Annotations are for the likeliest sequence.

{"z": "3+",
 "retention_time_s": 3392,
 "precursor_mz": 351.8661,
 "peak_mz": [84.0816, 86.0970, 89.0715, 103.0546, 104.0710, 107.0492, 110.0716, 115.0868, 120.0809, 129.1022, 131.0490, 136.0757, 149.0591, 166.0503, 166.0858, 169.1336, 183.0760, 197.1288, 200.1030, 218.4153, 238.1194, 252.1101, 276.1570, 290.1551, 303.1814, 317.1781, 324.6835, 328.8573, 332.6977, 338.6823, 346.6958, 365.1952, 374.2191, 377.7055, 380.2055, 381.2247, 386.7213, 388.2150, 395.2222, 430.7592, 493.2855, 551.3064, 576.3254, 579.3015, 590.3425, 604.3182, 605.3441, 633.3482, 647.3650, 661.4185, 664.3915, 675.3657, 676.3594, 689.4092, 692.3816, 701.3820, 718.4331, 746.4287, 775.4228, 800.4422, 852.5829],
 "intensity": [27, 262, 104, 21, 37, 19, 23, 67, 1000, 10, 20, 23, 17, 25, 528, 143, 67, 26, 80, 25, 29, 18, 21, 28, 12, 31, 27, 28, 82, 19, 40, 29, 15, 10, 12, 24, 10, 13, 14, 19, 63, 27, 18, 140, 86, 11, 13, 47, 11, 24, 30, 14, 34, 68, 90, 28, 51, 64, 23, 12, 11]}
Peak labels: 166.0858 (y1 +F) | 200.1030 (b2 +AQ) | 579.3015 (b5 +KNH) | 290.1551 (b5(2+)) | 692.3816 (b6 +I) | 346.6958 (b6(2+)) | 395.2222 (b7(2+) +P) | 183.0760 (b2-NH3) | 675.3657 (b6-NH3) | 551.3064 (a5) | 664.3915 (a6) | 169.1336 (PV-CO internal) | 197.1288 (PV internal) | 252.1101 (NH internal) | 365.1952 (NHI internal) | 380.2055 (KNH internal) | 493.2855 (KNHI internal) | 84.0816 (immonium K-NH3) | 86.0970 (immonium L/I) | 110.0716 (immonium H) | 120.0809 (immonium F)
Best hit: AQKNHIPVF
ID confidence: 99%
Theoretical neutral mass: 1052.5767 Da | Precursor error: -0.2 ppm | Explained intensity: 69% | Backbone bonds with an ion: 5 of 8 | From protein: Deoxyhypusine synthase (DHPS, P49366) | Location: 224-232 | Observed mass: 1052.576 Da | Stretches of unproven order: A1-Q2, K3-H5

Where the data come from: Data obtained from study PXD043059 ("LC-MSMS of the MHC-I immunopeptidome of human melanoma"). The sample was obtained from Homo sapiens. Sample conditions: extract: MHC class I immunoprecipitated peptides. The peptides under study were measured in the absence of a protease digestion step. These spectra were measured on orbitrap.